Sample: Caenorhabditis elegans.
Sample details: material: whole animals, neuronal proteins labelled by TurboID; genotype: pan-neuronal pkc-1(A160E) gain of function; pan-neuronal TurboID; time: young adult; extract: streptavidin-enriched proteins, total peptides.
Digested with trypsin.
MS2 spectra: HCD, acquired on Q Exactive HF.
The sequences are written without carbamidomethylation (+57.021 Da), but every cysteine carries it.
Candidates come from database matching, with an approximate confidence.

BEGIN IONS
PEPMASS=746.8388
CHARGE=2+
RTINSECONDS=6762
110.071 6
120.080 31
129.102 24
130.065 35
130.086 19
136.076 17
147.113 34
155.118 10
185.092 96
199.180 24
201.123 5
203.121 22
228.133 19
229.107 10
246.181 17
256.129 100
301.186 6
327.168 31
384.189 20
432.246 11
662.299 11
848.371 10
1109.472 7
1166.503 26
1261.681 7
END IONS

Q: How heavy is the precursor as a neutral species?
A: 1491.663 Da, found by subtracting 1.00728 from the m/z and multiplying the difference by 2.

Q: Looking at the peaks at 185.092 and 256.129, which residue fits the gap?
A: The separation is 71.037, consistent with alanine (A) at residue mass 71.037.

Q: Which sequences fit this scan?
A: (+42.01)-AAAAGFNWDDADVK
Match confidence: 0.99

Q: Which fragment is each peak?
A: immonium F 120.08 | y1-H2O 129.10 | y1-NH3 130.09 | y1 147.11 | b2 185.09 | a3 228.13 | y2 246.18 | b3 256.13 | b4 327.17 | b5 384.19 | y4 432.25 | y6 662.30 | y7 848.37 | y9 1109.47 | y10 1166.50

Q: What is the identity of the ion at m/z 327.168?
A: m/z 327.168 = b4; the first 4 residues (AAAA), charge 1+.